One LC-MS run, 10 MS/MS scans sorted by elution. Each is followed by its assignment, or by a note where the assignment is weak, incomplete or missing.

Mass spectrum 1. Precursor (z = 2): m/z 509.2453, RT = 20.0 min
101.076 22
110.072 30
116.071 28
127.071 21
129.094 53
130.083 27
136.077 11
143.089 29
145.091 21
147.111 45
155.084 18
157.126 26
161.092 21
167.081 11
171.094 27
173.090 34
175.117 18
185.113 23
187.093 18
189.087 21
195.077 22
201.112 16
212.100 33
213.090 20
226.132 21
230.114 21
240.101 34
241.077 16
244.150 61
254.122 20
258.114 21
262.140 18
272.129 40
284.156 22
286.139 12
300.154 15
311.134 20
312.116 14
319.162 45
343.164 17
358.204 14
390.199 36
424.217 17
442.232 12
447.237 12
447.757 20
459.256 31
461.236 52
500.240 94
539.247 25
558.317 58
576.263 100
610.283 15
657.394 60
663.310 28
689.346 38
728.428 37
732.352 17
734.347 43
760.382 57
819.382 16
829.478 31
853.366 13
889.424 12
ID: QEALDAAGDK - 0.99
Calculated mass: 1016.4775 Da; Backbone bonds with an ion: 9 of 9; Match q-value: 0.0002; Specificity: one end was not made by the enzyme
Assignments: 147.111 = y1, 230.114 = a2, 240.101 = b2-H2O, 262.140 = y2, 300.154 = internal-ALD, 311.134 = b3-H2O, 312.116 = b3-NH3, 319.162 = y3, 390.199 = y4, 424.217 = b4-H2O, 442.232 = b4, 461.236 = y5, 500.240 = parent-H2O++, 539.247 = b5-H2O, 576.263 = y6, 610.283 = b6-H2O, 689.346 = y7, 760.382 = y8, 853.366 = b9-H2O, 889.424 = y9

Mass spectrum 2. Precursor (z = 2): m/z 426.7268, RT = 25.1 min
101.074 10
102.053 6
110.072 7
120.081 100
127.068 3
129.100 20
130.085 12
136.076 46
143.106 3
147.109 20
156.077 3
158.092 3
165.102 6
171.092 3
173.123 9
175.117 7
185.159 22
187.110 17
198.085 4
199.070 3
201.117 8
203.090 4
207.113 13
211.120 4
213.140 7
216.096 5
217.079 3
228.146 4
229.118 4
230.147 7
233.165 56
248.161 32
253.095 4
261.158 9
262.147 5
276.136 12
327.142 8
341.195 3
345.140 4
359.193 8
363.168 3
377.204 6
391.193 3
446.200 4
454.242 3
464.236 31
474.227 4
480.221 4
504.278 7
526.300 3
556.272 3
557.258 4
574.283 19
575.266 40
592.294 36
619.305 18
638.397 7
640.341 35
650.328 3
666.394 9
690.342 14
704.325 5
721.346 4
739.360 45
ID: LFQSETK - 0.99
Calculated mass: 851.4389 Da; Backbone bonds with an ion: 5 of 6; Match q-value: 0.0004; Specificity: one end was not made by the enzyme
Assignments: 120.081 = imm(F), 130.085 = y1-NH3, 216.096 = internal-QS, 230.147 = y2-H2O, 233.165 = a2, 248.161 = y2, 261.158 = b2, 276.136 = internal-FQ, 345.140 = internal-QSE, 359.193 = y3-H2O, 363.168 = internal-FQS, 377.204 = y3, 464.236 = y4, 574.283 = y5-H2O, 575.266 = y5-NH3, 592.294 = y5, 721.346 = y6-H2O, 739.360 = y6

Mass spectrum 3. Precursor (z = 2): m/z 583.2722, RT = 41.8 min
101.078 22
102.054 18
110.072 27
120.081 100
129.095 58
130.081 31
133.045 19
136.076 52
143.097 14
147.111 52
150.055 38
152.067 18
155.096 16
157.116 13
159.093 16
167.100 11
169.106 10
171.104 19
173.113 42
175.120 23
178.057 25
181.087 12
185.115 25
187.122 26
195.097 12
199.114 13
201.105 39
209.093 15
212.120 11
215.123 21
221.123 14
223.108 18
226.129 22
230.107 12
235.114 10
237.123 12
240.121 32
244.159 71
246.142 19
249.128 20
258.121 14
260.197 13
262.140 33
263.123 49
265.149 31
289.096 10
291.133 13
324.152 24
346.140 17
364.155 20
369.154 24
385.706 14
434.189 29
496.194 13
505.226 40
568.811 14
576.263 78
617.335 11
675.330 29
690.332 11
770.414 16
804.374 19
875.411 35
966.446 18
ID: none found

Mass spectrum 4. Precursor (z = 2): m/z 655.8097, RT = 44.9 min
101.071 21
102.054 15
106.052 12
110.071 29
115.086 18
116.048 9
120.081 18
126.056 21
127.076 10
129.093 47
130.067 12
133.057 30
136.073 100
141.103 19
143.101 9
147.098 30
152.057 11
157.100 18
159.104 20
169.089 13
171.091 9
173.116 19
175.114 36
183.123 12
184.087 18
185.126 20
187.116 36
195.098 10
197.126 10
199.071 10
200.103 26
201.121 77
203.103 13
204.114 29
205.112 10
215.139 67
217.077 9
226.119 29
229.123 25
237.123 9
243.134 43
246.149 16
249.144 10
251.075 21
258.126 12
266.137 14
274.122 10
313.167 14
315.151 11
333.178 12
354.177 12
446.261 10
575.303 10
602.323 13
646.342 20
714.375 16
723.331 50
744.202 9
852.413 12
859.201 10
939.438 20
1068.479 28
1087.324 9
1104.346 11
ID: LEESNYELEGK - 0.85
Calculated mass: 1309.6038 Da; Backbone bonds with an ion: 6 of 10; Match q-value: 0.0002; Specificity: one end was not made by the enzyme
Assignments: 102.054 = imm(E), 136.073 = imm(Y), 215.139 = a2, 243.134 = b2, 333.178 = y3, 446.261 = y4, 575.303 = y5, 852.413 = y7, 939.438 = y8, 1068.479 = y9

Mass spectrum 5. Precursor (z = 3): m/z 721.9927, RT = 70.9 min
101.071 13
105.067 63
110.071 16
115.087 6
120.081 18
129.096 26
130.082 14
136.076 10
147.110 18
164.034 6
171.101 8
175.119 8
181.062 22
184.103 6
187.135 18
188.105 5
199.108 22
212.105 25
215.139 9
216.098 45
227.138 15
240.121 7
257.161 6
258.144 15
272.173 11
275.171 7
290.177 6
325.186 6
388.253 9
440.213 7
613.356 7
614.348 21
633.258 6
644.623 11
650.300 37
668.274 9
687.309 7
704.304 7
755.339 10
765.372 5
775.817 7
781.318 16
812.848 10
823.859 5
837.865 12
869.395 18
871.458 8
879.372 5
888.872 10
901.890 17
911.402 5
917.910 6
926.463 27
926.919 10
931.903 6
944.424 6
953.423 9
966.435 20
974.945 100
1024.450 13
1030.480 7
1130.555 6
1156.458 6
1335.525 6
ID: SQPNLDTC[+57.0215]AFHEQPELQK with a sodium ion in place of a proton (+21.982 Da) (unlocalised) - 0.90
Assignments: 101.071 = imm(Q), 110.071 = imm(H), 120.081 = imm(F), 147.110 = y1, 188.105 = a2, 216.098 = b2, 257.161 = y2-H2O, 258.144 = y2-NH3, 275.171 = y2, 325.186 = internal-PNL, 388.253 = y3, 614.348 = y5, 650.300 = y16+++, 775.817 = b13++, 812.848 = y13++, 869.395 = y14++, 871.458 = y7, 888.872 = b15++, 917.910 = y15-NH3++, 966.435 = y16-NH3++, 974.945 = y16++, 1030.480 = y17-NH3++, 1156.458 = b10

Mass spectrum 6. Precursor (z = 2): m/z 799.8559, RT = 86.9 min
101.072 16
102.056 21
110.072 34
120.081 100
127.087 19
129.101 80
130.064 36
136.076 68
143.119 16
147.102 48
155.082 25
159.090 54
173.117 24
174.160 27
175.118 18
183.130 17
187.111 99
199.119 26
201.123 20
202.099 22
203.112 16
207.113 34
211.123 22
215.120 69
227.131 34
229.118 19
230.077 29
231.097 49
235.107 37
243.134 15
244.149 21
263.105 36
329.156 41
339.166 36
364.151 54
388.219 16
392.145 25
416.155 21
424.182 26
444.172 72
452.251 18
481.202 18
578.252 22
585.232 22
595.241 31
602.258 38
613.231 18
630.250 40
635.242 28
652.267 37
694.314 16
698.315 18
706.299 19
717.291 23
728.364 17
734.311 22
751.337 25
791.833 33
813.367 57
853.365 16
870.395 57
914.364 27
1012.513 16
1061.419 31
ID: DVNDWVGPPNDNGVT - 0.85
Calculated mass: 1597.7009 Da; Backbone bonds with an ion: 4 of 14; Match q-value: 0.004; Specificity: one end was not made by the enzyme
Assignments: 102.056 = y1-H2O, 159.090 = imm(W), 187.111 = a2, 201.123 = y2-H2O, 416.155 = internal-NDW, 424.182 = internal-PPND, 444.172 = b4, 602.258 = a5, 613.231 = b5-NH3, 630.250 = b5, 698.315 = y7-H2O, 813.367 = y8, 853.365 = y9-NH3, 870.395 = y9

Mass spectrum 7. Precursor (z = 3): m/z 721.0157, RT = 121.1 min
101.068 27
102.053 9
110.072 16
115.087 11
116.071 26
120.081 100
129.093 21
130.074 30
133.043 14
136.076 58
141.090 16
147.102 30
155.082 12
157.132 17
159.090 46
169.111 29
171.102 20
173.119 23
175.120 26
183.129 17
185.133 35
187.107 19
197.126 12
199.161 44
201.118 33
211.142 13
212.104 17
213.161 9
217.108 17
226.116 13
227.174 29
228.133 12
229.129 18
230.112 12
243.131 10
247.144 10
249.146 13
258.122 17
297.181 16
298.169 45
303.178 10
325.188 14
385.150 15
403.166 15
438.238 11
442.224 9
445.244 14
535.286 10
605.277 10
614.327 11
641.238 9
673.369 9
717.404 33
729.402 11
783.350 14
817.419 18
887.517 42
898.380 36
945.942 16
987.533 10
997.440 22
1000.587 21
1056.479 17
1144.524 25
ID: FMPSDRALVFVDNHDNQR - 0.65
Assignments: 110.072 = imm(H), 120.081 = imm(F), 175.120 = y1, 303.178 = y2, 783.350 = y6, 898.380 = y7, 997.440 = y8, 1144.524 = y9

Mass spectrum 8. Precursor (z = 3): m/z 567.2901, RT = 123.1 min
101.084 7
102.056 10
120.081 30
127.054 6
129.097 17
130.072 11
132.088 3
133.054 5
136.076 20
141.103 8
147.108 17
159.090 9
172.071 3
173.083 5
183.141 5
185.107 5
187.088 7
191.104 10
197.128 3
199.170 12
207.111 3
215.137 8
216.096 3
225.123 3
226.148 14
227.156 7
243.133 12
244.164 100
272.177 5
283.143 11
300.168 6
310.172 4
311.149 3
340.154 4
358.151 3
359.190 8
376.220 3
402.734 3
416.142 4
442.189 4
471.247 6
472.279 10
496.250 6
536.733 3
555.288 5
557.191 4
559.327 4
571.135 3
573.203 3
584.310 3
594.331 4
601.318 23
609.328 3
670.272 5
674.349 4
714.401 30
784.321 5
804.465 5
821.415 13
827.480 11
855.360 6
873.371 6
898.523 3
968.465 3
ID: LWNGEDSALLELDPK - 0.99
Calculated mass: 1698.8465 Da; Backbone bonds with an ion: 8 of 14; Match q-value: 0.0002; Specificity: one end was not made by the enzyme
Assignments: 102.056 = imm(E), 159.090 = imm(W), 244.164 = y2, 272.177 = a2, 300.168 = b2, 358.151 = internal-WNG, 359.190 = y3, 416.142 = internal-NGED, 471.247 = internal-LELD, 472.279 = y4, 601.318 = y5, 714.401 = y6, 784.321 = b7-H2O, 827.480 = y7, 855.360 = b8-H2O, 873.371 = b8, 898.523 = y8

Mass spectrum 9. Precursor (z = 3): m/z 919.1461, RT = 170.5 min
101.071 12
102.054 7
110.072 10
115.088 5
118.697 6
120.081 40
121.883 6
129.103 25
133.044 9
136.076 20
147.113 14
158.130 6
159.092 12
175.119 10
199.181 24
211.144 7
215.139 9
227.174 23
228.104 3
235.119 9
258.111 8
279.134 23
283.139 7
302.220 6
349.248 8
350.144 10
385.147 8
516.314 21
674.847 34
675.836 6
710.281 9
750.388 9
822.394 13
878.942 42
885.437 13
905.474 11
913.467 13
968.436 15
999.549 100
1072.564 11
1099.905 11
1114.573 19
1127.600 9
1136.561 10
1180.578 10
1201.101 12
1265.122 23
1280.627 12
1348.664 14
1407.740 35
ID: LLEQEFADVIVKPHDPATVDEVLR plus a sodium ion in place of a proton (+21.982 Da), site not determined - 0.40
Assignments: 101.071 = imm(Q), 102.054 = imm(E), 110.072 = imm(H), 120.081 = imm(F), 175.119 = y1, 199.181 = a2, 227.174 = b2, 235.119 = internal-PH, 350.144 = internal-PHD, 516.314 = y4, 674.847 = y12++, 878.942 = b15++, 913.467 = parent-NH3+++, 968.436 = b8, 999.549 = y9, 1114.573 = y10, 1127.600 = y20-H2O++, 1136.561 = y20++, 1180.578 = b10, 1265.122 = y22++, 1348.664 = y12, 1407.740 = b12

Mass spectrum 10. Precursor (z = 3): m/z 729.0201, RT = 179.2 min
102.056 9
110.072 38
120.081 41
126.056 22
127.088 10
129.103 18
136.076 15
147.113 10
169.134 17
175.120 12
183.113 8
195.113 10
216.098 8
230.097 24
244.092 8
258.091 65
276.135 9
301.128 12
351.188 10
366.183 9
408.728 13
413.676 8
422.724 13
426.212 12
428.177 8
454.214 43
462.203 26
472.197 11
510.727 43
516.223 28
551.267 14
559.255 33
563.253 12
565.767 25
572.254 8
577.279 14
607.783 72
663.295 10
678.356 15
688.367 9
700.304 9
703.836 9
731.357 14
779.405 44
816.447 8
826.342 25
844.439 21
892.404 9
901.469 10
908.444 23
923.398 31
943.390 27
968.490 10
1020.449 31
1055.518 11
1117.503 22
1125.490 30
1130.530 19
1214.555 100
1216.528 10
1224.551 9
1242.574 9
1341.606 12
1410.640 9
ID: GHRPEPGLGGGDFETFENLR - 0.99
Calculated mass: 2184.0348 Da; Backbone bonds with an ion: 11 of 19; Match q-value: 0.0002; Specificity: one end was not made by the enzyme
Assignments: 102.056 = imm(E), 110.072 = imm(H), 120.081 = imm(F), 175.120 = y1, 351.188 = b3, 366.183 = b7++, 422.724 = b8++, 565.767 = b12++, 577.279 = b5, 678.356 = y5, 703.836 = b14++, 731.357 = b7, 779.405 = y6, 816.447 = a8, 844.439 = b8, 892.404 = b17++, 901.469 = b9, 908.444 = y7, 1055.518 = y8, 1130.530 = b12, 1341.606 = y12

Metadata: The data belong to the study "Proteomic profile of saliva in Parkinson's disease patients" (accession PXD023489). Origin (species): Homo sapiens. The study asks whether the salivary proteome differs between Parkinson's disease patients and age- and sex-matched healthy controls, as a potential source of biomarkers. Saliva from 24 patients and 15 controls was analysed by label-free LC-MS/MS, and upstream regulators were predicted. Conditions of this sample: material: saliva. Protein digestion was performed with trypsin. Mass spectrometer used: Q Exactive.